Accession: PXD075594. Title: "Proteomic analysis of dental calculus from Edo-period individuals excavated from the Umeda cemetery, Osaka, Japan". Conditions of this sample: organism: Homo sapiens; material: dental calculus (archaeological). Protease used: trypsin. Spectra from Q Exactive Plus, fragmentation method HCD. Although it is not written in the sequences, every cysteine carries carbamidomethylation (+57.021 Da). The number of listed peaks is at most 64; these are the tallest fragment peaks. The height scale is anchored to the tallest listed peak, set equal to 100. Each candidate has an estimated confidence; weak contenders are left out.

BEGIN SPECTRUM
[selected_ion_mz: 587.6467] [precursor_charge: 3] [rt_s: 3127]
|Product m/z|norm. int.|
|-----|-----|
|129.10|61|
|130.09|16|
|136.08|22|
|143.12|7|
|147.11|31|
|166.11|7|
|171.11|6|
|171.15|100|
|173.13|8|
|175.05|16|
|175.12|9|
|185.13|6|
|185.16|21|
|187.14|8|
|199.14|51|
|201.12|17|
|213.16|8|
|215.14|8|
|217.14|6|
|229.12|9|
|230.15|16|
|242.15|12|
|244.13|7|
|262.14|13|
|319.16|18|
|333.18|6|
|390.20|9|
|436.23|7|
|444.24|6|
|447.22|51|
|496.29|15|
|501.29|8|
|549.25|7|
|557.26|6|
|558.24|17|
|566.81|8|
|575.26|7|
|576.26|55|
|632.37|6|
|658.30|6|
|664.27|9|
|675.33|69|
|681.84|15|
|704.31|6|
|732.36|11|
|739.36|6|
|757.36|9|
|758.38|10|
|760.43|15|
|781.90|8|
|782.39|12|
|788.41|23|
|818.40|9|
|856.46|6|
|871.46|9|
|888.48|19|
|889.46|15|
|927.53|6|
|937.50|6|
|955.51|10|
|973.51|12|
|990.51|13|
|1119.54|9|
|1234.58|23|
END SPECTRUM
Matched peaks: y1 +K at 147.11 | y2 +D at 262.14 | y3 +G at 319.16 | y4 +A at 390.20 | y5 +G at 447.22 | y6 +E at 576.26 | y7 +V at 675.33 | y8 +L at 788.41 | y9 +T at 889.46 | y10 +T at 990.51 | y11 +E at 1119.54 | y12 +D at 1234.58 | y13²⁺ +K at 681.84 | y14²⁺ +T at 732.36 | y15²⁺ +V at 781.90 | b2 +VV at 199.14 | b9 at 973.51 | y1-H2O at 129.10 | y1-NH3 at 130.09 | y2-H2O at 244.13 | y6-H2O at 558.24 | y7-NH3 at 658.30 | b9-H2O at 955.51 | a2 at 171.15 | internal VT-CO at 173.13 | internal LV-CO at 185.16 | internal TL-CO at 187.14 | internal VT at 201.12 | internal LV at 213.16 | internal TL at 215.14 | internal VE at 229.12 | internal TK at 230.15 | internal VTKD at 444.24 | y15²⁺ iso1 at 782.39
Top candidate: VVVTKDETTLVEGAGDK
Reliability: 0.50
Competing matches: VVVTKDETTIVEGAGDK (confidence 0.50)
Measured neutral mass: 1759.918 Da